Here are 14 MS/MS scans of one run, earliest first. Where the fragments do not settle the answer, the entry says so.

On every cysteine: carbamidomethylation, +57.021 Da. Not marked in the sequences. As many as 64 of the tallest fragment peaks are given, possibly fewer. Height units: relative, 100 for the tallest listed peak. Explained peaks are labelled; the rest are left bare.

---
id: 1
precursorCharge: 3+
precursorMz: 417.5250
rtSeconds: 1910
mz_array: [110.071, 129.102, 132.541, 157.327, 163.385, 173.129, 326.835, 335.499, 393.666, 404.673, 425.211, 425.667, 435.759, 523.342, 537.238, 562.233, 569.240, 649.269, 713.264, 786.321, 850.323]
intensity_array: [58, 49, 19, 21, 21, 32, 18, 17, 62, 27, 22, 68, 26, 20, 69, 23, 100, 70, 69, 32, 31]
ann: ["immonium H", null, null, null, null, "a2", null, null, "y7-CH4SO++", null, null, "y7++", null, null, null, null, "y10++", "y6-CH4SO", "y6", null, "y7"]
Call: ISSIHSM(+15.99)GSCR (65%); none of these (35%)

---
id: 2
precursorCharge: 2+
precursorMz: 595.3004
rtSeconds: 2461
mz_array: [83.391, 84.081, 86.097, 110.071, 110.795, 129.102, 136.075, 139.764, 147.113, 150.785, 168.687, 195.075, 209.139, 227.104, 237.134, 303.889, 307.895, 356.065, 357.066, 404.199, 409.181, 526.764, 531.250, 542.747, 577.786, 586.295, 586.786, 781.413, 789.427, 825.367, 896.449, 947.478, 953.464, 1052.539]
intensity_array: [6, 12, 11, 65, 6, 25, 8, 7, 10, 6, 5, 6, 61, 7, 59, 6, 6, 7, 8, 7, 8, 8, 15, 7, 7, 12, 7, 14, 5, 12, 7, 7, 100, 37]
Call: unassigned

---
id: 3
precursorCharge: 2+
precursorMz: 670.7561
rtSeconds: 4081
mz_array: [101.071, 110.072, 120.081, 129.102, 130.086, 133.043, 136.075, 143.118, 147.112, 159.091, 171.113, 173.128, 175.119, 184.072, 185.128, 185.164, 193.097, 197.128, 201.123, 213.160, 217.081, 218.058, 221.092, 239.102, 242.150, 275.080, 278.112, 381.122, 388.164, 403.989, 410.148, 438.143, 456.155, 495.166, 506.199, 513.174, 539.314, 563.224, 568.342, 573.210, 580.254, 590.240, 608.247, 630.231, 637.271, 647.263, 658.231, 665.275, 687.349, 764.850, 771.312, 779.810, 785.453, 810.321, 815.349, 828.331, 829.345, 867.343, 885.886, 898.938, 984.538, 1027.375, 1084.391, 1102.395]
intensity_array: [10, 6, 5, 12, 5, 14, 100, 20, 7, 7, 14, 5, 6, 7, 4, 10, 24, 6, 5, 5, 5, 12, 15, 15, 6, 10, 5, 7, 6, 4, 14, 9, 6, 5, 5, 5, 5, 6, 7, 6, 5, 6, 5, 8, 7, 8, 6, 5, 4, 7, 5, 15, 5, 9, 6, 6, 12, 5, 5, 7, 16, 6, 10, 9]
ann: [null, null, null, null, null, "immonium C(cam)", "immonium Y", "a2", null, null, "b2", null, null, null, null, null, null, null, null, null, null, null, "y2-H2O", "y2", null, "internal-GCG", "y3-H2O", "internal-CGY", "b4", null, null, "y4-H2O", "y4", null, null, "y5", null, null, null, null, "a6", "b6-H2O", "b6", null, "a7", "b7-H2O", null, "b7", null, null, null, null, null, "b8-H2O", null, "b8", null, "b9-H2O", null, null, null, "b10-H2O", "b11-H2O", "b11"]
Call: GLGCGYGYGCGYG (99%)

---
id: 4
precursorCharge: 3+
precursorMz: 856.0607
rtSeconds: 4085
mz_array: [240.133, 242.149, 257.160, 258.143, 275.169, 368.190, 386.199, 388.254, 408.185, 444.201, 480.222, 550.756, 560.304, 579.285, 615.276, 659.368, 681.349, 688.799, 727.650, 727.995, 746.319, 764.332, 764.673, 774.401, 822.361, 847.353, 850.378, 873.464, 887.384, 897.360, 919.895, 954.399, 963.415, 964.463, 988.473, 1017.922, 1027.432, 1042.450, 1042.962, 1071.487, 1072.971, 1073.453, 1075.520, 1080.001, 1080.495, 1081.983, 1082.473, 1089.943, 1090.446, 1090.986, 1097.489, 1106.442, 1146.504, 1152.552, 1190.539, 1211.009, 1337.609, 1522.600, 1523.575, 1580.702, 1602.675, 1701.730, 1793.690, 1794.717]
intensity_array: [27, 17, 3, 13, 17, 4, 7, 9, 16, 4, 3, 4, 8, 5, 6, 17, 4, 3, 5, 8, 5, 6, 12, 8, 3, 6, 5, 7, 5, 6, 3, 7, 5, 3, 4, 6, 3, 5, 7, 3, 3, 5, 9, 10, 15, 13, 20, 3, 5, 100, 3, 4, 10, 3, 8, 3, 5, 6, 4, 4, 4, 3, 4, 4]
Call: unassigned

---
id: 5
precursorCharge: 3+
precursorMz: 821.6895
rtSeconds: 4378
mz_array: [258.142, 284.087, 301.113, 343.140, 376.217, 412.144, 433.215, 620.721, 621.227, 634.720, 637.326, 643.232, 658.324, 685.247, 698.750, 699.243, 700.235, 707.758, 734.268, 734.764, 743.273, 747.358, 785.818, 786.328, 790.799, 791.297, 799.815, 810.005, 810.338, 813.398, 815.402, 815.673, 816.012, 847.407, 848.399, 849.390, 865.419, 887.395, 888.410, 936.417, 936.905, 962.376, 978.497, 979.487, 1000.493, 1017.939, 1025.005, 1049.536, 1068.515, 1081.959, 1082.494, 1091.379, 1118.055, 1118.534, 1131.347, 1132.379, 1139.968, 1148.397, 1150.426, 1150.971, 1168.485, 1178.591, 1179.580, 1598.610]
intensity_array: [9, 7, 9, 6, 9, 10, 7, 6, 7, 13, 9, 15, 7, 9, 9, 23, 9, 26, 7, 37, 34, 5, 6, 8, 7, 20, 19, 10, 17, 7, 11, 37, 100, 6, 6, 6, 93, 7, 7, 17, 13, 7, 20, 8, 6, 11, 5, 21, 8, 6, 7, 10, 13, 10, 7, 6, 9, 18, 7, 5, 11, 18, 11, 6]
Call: not identified

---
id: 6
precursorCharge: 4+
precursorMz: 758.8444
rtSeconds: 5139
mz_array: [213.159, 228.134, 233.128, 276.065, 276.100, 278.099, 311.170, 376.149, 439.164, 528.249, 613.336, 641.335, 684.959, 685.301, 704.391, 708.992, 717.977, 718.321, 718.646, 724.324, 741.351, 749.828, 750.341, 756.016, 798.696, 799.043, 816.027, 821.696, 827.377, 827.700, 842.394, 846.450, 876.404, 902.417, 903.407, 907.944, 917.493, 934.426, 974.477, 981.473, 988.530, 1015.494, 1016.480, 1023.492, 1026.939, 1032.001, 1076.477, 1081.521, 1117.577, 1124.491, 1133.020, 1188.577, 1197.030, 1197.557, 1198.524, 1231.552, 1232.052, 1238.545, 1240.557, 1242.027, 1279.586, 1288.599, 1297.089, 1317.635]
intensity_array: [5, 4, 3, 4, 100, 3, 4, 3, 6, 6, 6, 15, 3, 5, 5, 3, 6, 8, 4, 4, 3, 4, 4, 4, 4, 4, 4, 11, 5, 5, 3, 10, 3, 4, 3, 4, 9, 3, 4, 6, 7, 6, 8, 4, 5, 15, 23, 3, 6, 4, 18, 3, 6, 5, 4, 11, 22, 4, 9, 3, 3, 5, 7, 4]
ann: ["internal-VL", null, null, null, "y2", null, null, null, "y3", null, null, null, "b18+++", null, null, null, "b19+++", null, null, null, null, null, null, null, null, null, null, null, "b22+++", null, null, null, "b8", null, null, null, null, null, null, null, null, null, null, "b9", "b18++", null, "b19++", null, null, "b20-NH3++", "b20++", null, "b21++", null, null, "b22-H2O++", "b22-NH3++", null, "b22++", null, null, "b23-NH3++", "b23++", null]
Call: GKDGKEFNFCSSNTVHEDVLQSLYPC selected as M+1 (90%)

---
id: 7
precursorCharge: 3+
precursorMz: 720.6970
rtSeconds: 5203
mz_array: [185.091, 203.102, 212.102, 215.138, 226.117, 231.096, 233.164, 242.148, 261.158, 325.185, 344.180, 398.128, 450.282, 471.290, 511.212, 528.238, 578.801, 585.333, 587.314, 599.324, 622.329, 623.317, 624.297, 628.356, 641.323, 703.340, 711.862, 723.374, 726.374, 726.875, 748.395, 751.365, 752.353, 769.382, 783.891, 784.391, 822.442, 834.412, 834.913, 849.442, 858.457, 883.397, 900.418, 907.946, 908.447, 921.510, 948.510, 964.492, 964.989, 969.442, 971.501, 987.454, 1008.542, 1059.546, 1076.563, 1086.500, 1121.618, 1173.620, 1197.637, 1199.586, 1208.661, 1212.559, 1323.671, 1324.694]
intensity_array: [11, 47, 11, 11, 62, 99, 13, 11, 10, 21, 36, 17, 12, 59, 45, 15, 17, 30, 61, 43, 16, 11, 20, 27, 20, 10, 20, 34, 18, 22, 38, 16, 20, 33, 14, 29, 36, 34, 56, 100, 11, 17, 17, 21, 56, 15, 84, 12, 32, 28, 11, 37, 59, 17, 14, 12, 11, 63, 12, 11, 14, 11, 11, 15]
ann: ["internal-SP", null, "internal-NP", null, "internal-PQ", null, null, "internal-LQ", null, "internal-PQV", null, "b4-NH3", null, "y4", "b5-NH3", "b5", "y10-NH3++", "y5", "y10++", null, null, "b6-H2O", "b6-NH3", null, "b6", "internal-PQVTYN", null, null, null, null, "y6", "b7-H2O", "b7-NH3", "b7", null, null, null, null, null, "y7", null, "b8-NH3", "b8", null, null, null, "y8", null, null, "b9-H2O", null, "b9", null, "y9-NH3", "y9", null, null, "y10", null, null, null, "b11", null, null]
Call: QN(+0.98)GNLLQMSPQVTYNPNLK (90%); QNGN(+0.98)LLQMSPQVTYNPNLK (10%)

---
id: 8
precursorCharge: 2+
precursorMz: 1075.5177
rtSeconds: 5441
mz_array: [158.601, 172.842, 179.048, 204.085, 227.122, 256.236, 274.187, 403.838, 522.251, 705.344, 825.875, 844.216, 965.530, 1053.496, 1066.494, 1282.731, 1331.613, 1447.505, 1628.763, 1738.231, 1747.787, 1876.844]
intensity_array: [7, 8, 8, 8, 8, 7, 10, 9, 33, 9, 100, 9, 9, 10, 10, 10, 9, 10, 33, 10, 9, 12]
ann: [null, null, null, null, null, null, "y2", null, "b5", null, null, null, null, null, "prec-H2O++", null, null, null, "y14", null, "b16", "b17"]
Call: ITGLDPAEPCFQGLPEEVR with a sodium ion in place of a proton (+21.982 Da) (unlocalised) (40%); none of these (60%)

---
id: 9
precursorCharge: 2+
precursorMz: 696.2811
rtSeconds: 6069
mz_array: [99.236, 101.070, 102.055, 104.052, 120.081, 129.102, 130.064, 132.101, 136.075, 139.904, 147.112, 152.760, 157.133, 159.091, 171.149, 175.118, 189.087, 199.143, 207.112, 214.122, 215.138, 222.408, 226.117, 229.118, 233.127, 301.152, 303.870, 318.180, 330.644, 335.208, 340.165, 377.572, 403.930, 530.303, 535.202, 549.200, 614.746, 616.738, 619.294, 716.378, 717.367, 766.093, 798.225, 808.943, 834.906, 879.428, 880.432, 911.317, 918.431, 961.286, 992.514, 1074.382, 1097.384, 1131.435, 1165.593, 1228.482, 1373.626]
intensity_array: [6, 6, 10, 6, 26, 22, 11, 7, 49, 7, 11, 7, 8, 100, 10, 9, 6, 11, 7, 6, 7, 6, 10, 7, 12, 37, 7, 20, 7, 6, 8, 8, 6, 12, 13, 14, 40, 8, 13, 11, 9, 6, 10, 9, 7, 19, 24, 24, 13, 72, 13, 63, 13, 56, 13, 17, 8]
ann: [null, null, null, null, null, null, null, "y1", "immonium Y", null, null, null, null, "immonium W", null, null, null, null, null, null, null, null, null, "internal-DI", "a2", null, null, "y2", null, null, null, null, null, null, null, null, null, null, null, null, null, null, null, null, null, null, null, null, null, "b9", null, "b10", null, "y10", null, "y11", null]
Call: YPGGDCSSDIWI with a sodium ion in place of a proton (+21.982 Da); the site is not settled (40%); none of these (60%)

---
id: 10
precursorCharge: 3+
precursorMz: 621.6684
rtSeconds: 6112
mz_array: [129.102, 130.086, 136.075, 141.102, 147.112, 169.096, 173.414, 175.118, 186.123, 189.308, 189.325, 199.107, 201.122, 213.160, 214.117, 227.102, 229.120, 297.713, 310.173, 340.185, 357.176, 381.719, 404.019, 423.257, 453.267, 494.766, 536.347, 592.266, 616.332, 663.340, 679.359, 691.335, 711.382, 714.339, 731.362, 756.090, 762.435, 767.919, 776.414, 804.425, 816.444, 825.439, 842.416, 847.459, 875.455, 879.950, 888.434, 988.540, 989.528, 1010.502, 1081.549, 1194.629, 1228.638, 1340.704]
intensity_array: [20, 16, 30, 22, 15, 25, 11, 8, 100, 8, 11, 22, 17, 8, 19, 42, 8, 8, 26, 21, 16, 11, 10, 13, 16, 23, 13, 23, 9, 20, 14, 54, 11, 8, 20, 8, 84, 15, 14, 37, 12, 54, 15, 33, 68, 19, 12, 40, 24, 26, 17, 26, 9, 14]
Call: no peptide assigned

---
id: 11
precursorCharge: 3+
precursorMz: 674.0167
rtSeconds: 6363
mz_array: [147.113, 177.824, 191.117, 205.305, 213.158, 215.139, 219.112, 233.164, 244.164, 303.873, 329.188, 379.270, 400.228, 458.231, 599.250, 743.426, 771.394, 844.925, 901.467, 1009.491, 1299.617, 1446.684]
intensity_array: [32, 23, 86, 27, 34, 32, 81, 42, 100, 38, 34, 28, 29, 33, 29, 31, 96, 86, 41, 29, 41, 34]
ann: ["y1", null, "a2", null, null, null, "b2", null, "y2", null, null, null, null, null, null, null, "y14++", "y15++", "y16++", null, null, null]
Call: AFIFPQESSTAYVSLIPK and a sodium ion in place of a proton (+21.982 Da), position not fixed by the fragments (40%); none of these (60%)

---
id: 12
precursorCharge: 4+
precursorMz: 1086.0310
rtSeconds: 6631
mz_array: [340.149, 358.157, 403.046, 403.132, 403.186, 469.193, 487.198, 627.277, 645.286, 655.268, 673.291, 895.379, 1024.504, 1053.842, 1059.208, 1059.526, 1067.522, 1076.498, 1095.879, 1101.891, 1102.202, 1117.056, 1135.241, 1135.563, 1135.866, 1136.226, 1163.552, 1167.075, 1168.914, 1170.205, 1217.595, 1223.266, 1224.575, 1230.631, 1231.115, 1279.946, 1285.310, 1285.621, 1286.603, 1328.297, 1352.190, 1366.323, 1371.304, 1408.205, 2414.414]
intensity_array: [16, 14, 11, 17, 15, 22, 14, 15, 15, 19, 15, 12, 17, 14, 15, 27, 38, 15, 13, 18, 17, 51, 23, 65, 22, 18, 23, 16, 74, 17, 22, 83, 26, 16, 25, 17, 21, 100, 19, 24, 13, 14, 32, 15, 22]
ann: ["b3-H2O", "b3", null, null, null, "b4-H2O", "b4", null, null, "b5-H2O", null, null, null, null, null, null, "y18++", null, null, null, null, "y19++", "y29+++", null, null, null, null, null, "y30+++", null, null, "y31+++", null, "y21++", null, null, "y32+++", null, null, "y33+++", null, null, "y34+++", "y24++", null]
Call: EVEEWYTTQTEELNKQVVSSSEQLQSCQAEIIELRR selected as M+1 (50%); EVEEWYTTQTEELN(+0.98)KQVVSSSEQLQSCQAEIIELRR (5%); none of these (45%)

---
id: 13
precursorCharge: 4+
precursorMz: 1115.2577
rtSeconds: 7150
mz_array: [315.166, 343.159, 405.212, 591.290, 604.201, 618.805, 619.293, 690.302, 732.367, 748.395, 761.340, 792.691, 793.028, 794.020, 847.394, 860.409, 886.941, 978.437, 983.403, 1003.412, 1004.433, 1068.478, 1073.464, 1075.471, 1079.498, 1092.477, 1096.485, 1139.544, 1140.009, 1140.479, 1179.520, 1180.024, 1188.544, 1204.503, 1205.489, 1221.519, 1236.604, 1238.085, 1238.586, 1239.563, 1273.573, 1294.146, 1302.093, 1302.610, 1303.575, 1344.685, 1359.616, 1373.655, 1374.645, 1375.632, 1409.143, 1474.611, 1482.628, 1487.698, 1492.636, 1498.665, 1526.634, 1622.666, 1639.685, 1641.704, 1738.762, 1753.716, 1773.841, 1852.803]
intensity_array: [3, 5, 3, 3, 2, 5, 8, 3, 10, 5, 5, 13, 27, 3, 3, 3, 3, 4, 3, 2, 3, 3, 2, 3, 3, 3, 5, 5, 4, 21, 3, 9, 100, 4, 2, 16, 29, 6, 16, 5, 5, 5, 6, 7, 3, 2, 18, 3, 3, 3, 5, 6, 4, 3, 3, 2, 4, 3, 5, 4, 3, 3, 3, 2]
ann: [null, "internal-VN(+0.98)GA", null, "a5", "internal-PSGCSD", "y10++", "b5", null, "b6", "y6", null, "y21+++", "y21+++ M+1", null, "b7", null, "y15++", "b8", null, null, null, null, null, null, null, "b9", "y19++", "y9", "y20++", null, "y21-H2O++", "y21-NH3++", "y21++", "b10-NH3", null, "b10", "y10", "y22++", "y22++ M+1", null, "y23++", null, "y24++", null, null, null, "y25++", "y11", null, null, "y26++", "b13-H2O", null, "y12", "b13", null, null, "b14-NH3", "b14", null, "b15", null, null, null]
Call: FDGLWIDMNEPSSFVN(+0.98)GAVPSGCSDATLNHPPYMPYLEAR selected as M+2 (90%)

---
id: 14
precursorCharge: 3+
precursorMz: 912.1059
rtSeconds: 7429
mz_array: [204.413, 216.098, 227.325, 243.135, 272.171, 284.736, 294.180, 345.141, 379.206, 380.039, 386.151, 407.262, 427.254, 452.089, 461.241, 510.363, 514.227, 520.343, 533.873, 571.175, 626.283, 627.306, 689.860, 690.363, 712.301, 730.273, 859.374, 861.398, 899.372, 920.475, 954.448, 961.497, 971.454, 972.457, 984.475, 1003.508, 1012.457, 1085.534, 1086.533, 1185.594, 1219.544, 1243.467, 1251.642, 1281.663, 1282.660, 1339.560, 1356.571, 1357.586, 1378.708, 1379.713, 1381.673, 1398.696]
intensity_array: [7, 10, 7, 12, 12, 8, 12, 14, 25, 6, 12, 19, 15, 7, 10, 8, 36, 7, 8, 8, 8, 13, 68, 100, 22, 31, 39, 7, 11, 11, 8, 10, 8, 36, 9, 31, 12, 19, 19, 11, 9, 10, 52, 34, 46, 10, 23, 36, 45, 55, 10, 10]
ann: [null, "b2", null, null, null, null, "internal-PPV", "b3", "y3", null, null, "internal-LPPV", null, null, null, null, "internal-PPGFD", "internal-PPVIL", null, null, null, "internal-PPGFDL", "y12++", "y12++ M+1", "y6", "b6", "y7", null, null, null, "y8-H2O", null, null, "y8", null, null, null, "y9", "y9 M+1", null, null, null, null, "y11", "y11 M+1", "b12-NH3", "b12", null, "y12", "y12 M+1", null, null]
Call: SQEPQCPPGFDLPPVILFSMDGFR (90%)

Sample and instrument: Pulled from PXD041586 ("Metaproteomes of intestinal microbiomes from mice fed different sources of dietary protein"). Sample conditions: strain: C57BL/6J; material: feces; treatment: 20% casein protein diet. Digest: trypsin. Note that the data were acquired on Q Exactive HF with HCD fragmentation.